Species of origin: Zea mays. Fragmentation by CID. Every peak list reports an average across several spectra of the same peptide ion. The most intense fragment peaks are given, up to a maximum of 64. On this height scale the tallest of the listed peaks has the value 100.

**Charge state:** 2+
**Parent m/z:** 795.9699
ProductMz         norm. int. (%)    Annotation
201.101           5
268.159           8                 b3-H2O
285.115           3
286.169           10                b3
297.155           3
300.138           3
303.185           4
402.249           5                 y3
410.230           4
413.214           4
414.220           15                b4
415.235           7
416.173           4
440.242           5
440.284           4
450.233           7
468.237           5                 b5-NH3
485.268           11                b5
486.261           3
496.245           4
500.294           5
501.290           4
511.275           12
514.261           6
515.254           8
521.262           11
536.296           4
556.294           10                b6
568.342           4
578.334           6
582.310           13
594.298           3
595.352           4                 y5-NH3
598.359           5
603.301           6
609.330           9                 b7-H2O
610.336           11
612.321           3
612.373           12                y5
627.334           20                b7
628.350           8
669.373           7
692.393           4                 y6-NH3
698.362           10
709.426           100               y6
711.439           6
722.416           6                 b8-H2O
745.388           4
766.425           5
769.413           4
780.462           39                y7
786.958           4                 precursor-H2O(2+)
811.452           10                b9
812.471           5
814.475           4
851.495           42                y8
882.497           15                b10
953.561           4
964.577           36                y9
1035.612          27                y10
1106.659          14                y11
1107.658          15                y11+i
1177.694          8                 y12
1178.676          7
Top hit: LTAQAAALAAPPLQVR (prob. 99%)
Modified residues: none
Intensity explained: 65%
Residues whose order the peaks leave open: L1-A3, P12-L13, Q14-R16